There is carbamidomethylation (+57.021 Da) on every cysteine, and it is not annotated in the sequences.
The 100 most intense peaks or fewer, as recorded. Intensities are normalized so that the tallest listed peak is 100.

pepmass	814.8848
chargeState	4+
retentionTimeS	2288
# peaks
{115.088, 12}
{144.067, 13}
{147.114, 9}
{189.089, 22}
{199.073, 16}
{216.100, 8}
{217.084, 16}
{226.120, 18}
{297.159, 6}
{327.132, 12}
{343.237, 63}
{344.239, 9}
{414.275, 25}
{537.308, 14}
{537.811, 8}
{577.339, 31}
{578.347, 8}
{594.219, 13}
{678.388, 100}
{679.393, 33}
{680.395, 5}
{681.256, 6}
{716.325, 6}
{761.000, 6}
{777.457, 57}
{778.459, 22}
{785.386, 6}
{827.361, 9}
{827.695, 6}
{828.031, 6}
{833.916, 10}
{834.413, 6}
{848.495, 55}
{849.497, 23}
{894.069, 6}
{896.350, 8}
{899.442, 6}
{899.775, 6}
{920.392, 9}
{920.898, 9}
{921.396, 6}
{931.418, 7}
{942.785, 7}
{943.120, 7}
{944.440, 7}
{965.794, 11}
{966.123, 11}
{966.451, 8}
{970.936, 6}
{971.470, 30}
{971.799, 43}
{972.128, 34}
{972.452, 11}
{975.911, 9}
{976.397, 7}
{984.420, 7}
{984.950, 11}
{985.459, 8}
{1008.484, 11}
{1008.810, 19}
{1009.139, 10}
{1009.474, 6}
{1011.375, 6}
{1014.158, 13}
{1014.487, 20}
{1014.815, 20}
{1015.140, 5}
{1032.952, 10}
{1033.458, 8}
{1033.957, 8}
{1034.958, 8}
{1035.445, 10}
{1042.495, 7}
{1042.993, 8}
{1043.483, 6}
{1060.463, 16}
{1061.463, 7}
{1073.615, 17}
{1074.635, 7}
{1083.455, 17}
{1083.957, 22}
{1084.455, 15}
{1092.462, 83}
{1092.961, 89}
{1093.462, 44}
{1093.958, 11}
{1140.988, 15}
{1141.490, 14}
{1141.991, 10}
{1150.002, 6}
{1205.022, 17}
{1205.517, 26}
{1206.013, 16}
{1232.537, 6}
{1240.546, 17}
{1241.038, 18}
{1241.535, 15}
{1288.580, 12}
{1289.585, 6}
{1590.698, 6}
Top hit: DTQSEDRVELDSQSPHDEDPQAVTYAPVK (99%)
Molecular formula: C136H210N38O55 | Theoretical neutral mass: 3255.4804 Da | Error: +9.1 ppm | Share of listed intensity explained: 81% | Protein match: Leukocyte immunoglobulin-like receptor subfamily B member 3 (LILRB3, O75022) | Species: Homo sapiens | Neutral mass: 3255.510 Da
Matched peaks:
- 147.114: y1
- 343.237: y3
- 414.275: y4
- 577.339: y5
- 678.388: y6
- 777.457: y7
- 848.495: y8
- 1073.615: y10
- 537.308: y10^2
- 785.386: y14^2
- 833.916: y15^2
- 1042.495: y19^2
- 899.442: y24^3
- 971.470: y26^3
- 1014.158: y27^3
- 217.084: b2
- 931.418: b8
- 1060.463: b9
- 1288.580: b11
- 1590.698: b14
- 1034.958: b18^2
- 1092.462: b19^2
- 1140.988: b20^2
- 1205.022: b21^2
- 1240.546: b22^2
- 827.361: b22^3
- 894.069: b24^3
- 199.073: b2-H2O
- 327.132: b3-H2O
- 1083.455: b19-H2O^2
- 189.089: a2
- 216.100: QS internal
- 226.120: PQ internal
- 297.159: PQA internal
- 594.219: PHDED internal
- 344.239: y3+i
- 537.811: y10^2+i
- 578.347: y5+i
- 679.393: y6+i
- 680.395: y6+2i
- 778.459: y7+i
- 827.695: b22^3+i
- 828.031: b22^3+2i
- 834.413: y15^2+i
- 849.497: y8+i
- 899.775: y24^3+i
- 971.799: y26^3+i
- 972.128: y26^3+2i
- 1014.487: y27^3+i
- 1014.815: y27^3+2i
- 1042.993: y19^2+i
- 1061.463: b9+i
- 1083.957: b19-H2O^2+i
- 1084.455: b19-H2O^2+2i
- 1092.961: b19^2+i
- 1093.462: b19^2+2i
- 1093.958: b19^2+3i
- 1141.490: b20^2+i
- 1141.991: b20^2+2i
- 1205.517: b21^2+i
- 1206.013: b21^2+2i
- 1241.038: b22^2+i
- 1241.535: b22^2+2i
- 1289.585: b11+i

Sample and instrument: Species sampled: Homo sapiens. The digesting enzyme was trypsin. Fragmentation | HCD.